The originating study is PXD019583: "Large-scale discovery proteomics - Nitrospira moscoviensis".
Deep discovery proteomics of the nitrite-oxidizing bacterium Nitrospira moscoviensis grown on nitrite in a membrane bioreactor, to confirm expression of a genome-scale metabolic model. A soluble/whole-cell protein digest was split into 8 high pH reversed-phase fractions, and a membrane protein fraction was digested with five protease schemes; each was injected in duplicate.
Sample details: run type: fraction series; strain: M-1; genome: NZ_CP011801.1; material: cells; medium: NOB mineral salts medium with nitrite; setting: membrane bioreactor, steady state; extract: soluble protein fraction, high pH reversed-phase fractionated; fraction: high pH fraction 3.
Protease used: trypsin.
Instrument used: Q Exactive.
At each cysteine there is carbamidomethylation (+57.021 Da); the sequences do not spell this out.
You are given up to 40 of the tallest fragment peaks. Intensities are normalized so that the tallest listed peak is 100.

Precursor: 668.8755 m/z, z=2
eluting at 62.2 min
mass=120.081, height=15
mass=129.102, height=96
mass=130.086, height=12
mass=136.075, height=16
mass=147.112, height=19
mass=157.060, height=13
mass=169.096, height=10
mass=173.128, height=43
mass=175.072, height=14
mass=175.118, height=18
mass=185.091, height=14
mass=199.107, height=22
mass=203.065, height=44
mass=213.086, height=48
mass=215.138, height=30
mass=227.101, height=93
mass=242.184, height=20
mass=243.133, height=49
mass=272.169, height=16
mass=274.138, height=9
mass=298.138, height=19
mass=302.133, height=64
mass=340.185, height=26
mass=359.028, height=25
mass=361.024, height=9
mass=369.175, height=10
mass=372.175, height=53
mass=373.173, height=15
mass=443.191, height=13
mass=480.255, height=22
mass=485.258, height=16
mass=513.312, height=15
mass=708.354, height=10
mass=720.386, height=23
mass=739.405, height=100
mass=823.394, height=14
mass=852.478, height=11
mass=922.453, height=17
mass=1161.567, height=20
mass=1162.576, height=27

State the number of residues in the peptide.
The peptide has 12 residues.

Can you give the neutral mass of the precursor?
Taking the proton mass 1.00728 off the m/z and then multiplying by 2 gives 1335.736 Da.

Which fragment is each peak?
[(175.12, "y1 +R"), (272.17, "y2 +P"), (513.31, "y5 +AAV"), (739.41, "y7 +PE"), (243.13, "b2 +IE"), (372.18, "b3 +E"), (485.26, "b4 +L"), (215.14, "a2"), (298.14, "internal-PEA"), (340.19, "internal-IPE"), (369.18, "internal-PEAA")]

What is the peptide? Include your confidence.
IEELIPEAAVPR
Posterior probability: 0.99

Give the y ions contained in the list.
y1, y2, y5 and y7.

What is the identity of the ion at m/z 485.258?
For m/z 485.258, the assignment is b4: the first 4 residues (IEEL), charge 1+.

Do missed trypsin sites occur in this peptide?
Missed cleavages: none.

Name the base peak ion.
m/z 739.405 corresponds to y7, i.e. the last 7 residues (PEAAVPR), charge 1+.